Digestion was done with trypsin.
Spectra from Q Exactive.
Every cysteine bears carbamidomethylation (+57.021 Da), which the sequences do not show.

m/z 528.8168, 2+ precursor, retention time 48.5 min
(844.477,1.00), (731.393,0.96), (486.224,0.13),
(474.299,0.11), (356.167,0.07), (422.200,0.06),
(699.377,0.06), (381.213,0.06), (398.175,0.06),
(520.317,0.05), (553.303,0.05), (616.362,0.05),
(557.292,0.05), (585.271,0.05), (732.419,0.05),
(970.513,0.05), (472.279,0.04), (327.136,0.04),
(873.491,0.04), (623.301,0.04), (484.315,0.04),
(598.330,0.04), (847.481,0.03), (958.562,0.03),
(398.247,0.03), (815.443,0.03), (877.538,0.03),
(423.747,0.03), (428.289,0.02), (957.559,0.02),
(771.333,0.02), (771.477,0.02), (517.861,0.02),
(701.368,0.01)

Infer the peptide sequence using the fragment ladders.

Given a precursor m/z of 528.8168 and a charge of 2+, the neutral mass equals 1055.619 Da.

From the C-terminus, the y series, with water plus one proton (19.018) as its origin:
y ion 474.299: +455.281 = residues left unassigned
y ion 616.362: +142.063 = tentatively A + A
y ion 731.393: +115.031 = tentatively D
y ion 844.477: +113.084 = L/I
y ion 957.559: +113.082 = L/I
Last y ion to MH+: 99.07 = V

What the steps support is VLL{115.031}{142.063}{455.281}; they leave the rest open. I and L are not distinguished.

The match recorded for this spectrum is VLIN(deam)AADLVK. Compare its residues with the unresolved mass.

N(deam) accounts for the 115.031 gap (calc. 115.027).
AA accounts for the 142.063 gap (calc. 142.074).
DLVK accounts for the 455.281 gap (calc. 455.274).
The whole peptide comes to 1055.623 Da, against 1055.619 measured.

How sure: near certain, 99%
Fragment ions: y4 (474.30); y6 +AA (616.36); y7 +N(deam) (731.39); y8 +I (844.48); y9 +L (957.56)